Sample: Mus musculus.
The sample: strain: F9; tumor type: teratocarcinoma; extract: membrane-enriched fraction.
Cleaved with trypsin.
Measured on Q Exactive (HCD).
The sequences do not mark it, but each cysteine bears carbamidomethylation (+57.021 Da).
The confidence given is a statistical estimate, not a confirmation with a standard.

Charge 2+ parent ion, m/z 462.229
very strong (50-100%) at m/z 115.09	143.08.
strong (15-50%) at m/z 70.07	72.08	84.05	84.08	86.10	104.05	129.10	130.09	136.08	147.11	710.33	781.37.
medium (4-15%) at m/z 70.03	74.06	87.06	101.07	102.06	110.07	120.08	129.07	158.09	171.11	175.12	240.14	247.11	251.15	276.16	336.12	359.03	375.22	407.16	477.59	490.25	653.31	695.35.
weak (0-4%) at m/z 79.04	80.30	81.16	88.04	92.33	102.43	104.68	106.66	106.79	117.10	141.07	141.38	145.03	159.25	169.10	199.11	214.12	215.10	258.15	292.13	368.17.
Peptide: AAAGYDVEK - very high
Modifications: none | Chemical formula: C40H62N10O15 | Calculated mass: 922.4396 Da | Explained intensity: 69% | Precursor neutral mass: 922.443 Da | Termini: one end was not made by the enzyme
Peak annotations: y1 = 147.11 | y2 = 276.16 | y3 = 375.22 | y4 = 490.25 | y5 = 653.31 | y6 = 710.33 | y7 = 781.37 | b2 = 143.08 | b3 = 214.12 | y1-H2O = 129.10 | y1-NH3 = 130.09 | y2-H2O = 258.15 | a2 = 115.09 | int(AG-CO) = 101.07 | int(AG) = 129.07 | int(DV) = 215.10 | int(AGY) = 292.13 | int(GYD) = 336.12 | int(AGYD) = 407.16 | immonium V = 72.08 | immonium E-H2O = 84.05 | immonium K-NH3 = 84.08 | immonium D = 88.04 | immonium E = 102.06 | immonium Y = 136.08